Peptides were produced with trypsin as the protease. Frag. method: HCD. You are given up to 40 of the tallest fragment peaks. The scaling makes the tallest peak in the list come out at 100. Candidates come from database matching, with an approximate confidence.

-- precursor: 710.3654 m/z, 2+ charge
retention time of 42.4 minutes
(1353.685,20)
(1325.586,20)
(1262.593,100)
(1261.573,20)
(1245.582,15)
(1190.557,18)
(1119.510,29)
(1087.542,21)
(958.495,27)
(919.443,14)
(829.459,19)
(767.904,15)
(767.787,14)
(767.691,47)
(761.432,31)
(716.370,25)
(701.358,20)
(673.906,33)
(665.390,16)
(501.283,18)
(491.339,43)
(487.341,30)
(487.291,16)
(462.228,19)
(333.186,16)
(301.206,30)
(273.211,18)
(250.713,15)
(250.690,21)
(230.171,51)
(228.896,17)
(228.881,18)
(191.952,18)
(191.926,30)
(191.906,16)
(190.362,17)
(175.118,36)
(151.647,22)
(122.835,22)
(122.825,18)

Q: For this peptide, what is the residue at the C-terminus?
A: That is arginine (R).

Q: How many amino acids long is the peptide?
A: 11 residues long.

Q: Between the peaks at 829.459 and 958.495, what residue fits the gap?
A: The spacing comes out at 129.036. That corresponds to glutamate (E), residue mass 129.043.

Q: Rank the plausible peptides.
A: (tmt)-AAETNLEEASR (99%)

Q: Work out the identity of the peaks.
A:
* 230.17 = whole tag
* 175.12 = y1
* 301.21 = b1
* 1119.51 = y10
* 958.50 = b7
* 716.37 = b5
* 1087.54 = b8
* 701.36 = p-H2O++
* 462.23 = y4
* 829.46 = b6
* 501.28 = b3
* 273.21 = a1
* 333.19 = y3
* 919.44 = y8

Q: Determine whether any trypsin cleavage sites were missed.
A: None were missed.